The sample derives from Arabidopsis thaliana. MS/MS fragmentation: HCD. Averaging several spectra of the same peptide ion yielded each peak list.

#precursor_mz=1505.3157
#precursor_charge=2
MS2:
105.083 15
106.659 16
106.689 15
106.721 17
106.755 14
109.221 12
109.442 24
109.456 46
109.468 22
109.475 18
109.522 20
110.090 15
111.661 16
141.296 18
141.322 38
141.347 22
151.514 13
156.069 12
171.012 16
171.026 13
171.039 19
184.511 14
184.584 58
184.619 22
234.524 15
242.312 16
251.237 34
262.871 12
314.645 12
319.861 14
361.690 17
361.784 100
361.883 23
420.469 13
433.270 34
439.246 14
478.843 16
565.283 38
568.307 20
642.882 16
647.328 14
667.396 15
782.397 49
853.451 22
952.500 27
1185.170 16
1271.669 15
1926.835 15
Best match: (+304.21)-QYADAVIEVLPTTLIPDDNEGK(+304.21)
Confidence in the match: 60%
Peak identities:
- b1, 433.270
- b4, 782.397
- b6, 952.500